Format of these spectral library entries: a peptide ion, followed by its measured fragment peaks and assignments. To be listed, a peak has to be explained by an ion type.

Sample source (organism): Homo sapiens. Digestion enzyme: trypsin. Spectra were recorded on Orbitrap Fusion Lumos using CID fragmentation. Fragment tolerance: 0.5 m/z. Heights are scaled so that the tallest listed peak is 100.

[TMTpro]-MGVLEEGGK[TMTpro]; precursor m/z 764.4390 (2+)
408.16 15 a1
436.23 38 b1
451.32 33 y1
493.29 25 b2
508.35 19 y2
564.32 22 a3
565.39 75 y3
592.33 44 b3
694.41 58 y4
705.47 51 b4
755.44 100 precursor-H2O²⁺
823.38 53 y5
834.40 49 b5
935.52 11 a6
936.49 59 y6
937.49 15 y6 isotope
963.49 66 b6
964.40 18 b6 isotope
1020.50 24 b7
1035.72 16 y7
1092.61 62 y8
1093.64 19 y8 isotope
Posterior probability: 0.99

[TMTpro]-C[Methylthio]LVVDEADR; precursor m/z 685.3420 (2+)
361.17 14 y3
454.19 14 b1
455.25 6 b1 isotope
472.19 6 y4-H2O
490.22 90 y4
491.17 15 y4 isotope
567.36 16 b2
568.25 4 b2 isotope
605.25 6 y5
666.37 20 b3
676.42 14 precursor-H2O²⁺
704.33 7 y6
765.36 18 b4
803.39 8 y7
880.48 100 b5
881.40 13 b5 isotope
916.50 17 y8
1009.48 29 b6
1010.41 5 b6 isotope
1080.58 8 b7
1195.54 56 b8
1196.49 12 b8 isotope
Posterior probability: 0.99

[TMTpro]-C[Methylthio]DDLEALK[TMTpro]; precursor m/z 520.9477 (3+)
283.07 23 y2²⁺
399.22 5 b4²⁺
451.29 100 y1
452.32 11 y1 isotope
454.68 11 b5-H2O²⁺
463.84 29 b5²⁺
497.03 5 y6²⁺
499.34 89 b6²⁺
514.95 12 precursor-H2O³⁺
555.88 97 b7²⁺
564.48 23 y2
565.44 4 y2 isotope
635.49 4 y3
797.35 5 b4
926.34 5 b5
997.37 15 b6
998.45 7 b6 isotope
Posterior probability: 0.99